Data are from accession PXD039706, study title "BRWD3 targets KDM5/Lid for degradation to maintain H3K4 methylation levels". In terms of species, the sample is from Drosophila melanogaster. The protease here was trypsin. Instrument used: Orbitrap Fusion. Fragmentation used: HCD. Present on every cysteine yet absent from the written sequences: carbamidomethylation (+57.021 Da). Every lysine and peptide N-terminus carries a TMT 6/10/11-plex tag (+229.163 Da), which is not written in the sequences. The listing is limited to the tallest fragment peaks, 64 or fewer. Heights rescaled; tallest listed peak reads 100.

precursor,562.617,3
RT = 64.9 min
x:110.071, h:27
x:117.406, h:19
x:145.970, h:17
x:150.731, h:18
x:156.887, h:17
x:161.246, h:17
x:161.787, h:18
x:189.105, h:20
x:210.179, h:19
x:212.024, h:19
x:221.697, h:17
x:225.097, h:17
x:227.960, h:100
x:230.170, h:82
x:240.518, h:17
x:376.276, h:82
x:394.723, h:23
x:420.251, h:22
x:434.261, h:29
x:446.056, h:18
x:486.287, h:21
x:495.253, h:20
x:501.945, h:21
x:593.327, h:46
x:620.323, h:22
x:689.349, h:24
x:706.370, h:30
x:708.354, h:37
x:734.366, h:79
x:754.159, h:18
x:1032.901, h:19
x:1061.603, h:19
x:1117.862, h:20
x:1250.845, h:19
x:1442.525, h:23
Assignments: 376.276 [y(1)], 593.327 [y(3)], 708.354 [y(4)], 434.261 [b(2)], 620.323 [b(4)], 734.366 [b(5)], 706.370 [a(5)], 230.170 [cleaved tag]
Candidate: GFEGNPFDGCK, probability 99%
Modified residues: only the fixed ones
Chemical formula: C69[13C]8H114N16[15N]2O22S
Explained intensity: 40%
Bonds covered: 6 of 10
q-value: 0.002
Protein: Dumpy, isoform Q (dpy, M9PB30)
Taxon: Drosophila melanogaster
Precursor neutral mass: 1684.829 Da
Residues whose order the peaks leave open: G1-F2, E3-G4, P6-F7, G9-C10